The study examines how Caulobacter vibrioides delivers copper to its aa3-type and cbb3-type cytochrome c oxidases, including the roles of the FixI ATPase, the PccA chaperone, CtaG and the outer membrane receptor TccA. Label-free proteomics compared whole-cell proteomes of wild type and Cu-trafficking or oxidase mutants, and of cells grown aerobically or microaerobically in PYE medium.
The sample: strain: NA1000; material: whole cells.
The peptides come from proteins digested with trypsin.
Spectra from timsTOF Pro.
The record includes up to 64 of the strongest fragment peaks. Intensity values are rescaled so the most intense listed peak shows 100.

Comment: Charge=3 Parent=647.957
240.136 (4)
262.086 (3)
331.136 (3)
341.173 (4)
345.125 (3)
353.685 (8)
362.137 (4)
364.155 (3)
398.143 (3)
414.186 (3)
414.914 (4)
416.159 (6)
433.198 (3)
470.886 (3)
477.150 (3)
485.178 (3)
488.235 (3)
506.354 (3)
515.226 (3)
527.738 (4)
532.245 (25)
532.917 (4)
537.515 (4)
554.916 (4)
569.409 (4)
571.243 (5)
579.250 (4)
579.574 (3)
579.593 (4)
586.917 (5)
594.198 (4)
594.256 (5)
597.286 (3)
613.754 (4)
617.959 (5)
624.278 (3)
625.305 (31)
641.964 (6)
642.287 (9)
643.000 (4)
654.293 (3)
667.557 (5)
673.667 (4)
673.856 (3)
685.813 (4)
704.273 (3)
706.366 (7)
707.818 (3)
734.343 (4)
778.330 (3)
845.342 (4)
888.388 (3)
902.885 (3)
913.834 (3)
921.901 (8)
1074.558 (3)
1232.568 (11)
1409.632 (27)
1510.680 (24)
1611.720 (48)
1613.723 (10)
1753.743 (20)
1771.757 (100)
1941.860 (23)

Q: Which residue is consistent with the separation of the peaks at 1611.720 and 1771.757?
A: The difference is 160.037, which corresponds to cysteine (C) with carbamidomethylation, residue mass 160.031.

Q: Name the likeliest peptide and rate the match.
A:
  VAC[Carbamidomethyl]TTC[Carbamidomethyl]PVTMDYRPDR	0.99

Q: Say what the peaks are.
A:
| m/z | ion |
|---|---|
| 1771.76 | y14 |
| 1611.72 | y13 |
| 625.31 | y10^2+ |
| 1409.63 | y11 |
| 1510.68 | y12 |
| 1941.86 | precursor |
| 1753.74 | y14-H2O |
| 1232.57 | y10-NH3 |
| 642.29 | precursor-NH3^3+ |
| 921.90 | y15^2+ |
| 353.69 | y5^2+ |
| 706.37 | y5 |
| 515.23 | b5-H2O |
| 262.09 | int C[Carbamidomethyl]T |
| 414.19 | b4-H2O |

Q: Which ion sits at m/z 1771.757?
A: That peak, m/z 1771.757, is y14: the last 14 residues (CTTCPVTMDYRPDR), charge 1+.

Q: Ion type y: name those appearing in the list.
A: y5, y10, y11, y12, y13, y14 and y15.

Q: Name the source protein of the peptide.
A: Peptidase inhibitor, I78 family (CCNA_01765, A0A0H3CA92), residues 80 to 95.

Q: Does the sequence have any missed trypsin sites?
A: None present.